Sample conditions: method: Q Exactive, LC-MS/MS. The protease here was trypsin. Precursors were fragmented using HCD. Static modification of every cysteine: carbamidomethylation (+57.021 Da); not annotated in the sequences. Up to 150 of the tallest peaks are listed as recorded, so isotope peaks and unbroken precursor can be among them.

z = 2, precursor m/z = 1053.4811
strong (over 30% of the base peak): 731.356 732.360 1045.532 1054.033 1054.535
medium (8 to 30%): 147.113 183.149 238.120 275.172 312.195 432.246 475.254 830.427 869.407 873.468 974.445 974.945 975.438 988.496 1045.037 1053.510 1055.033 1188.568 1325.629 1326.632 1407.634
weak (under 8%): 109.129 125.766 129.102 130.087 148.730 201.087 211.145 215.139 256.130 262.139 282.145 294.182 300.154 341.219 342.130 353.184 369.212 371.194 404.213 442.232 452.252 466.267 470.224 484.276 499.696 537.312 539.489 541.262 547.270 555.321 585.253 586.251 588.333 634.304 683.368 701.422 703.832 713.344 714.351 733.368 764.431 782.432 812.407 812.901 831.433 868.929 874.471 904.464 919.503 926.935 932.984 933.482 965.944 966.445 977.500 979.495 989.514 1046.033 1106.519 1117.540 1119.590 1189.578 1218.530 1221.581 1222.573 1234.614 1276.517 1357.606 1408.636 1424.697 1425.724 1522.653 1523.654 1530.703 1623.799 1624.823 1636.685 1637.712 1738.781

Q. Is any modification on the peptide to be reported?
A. The answer is no.

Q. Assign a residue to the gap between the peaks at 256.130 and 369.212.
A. The separation is 113.082, consistent with leucine or isoleucine (L/I) at residue mass 113.084.

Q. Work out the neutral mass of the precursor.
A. The expression (m/z − 1.00728) × 2 evaluates to 2104.948 Da.

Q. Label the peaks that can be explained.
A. 147.113 y1 +K, 262.139 y2 +D, 432.246 y4 +GL, 547.270 y5 +D, 634.304 y6 +S, 731.356 y7 +P, 830.427 y8 +V, 977.500 y9 +F, 1106.519 y10 +E, 1221.581 y11 +D, 1407.634 y13 +GE, 1522.653 y14 +D, 1636.685 y15 +N, 974.445 y18(2+) +PIT, 256.130 b3 +ASP, 369.212 b4 +I, 1276.517 b12, 129.102 y1-H2O, 130.087 y1-NH3, 713.344 y7-H2O, 812.407 y8-H2O, 965.944 y18-NH3(2+), 238.120 b3-H2O, 452.252 b5-H2O, 1357.606 b13-H2O, 341.219 a4, 470.224 int PSDGL, 541.262 int PITND, 585.253 int PSDGLD, 586.251 int PSDGLD iso1, 714.351 y7-H2O iso1, 732.360 y7 iso1, 733.368 y7 iso2, 831.433 y8 iso1, 966.445 y18-NH3(2+) iso1, 974.945 y18(2+) iso1, 1408.636 y13 iso1, 1523.654 y14 iso1

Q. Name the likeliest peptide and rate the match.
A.
- ASPITNDGEDEFVPSDGLDK [99%]

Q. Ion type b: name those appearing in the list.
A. b3, b4 and b12.

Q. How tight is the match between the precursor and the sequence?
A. Error +1.9 ppm vs. calculated m/z 1053.4791.